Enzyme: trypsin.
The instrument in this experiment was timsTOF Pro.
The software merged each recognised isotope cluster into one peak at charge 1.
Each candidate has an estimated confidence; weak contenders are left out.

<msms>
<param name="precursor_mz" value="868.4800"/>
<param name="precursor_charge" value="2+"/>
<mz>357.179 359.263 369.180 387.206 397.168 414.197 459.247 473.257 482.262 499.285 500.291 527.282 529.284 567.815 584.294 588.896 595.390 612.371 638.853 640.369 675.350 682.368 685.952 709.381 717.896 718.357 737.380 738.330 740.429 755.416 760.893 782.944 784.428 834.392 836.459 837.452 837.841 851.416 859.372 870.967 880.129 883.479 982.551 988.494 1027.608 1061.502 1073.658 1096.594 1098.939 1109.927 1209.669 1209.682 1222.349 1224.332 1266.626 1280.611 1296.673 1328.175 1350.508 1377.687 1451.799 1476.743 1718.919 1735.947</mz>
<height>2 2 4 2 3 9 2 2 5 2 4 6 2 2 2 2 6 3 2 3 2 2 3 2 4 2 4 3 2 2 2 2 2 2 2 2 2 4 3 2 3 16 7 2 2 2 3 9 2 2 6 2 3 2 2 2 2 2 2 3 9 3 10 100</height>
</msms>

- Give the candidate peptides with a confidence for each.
  GLNELLNVC[Carbamidomethyl]QHVLVK 0.99

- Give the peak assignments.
  parent (1735.947), y7 (883.479), y12 (1451.799), y9 (1096.594), b4 (414.197), y8 (982.551), b5 (527.282), y5 (595.390), b7-NH3 (737.380), y12-NH3++ (717.896), b12 (1377.687), a6 (612.371), b6 (640.369), b4-NH3 (397.168), internal LNE (357.179), y3 (359.263), b8-NH3 (836.459), a5 (499.285), y10 (1209.682)

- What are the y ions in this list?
  y3, y5, y7, y8, y9, y10 and y12.

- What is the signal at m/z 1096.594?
  m/z 1096.594 is due to y9, that is, the last 9 residues (NVCQHVLVK), charge 1+.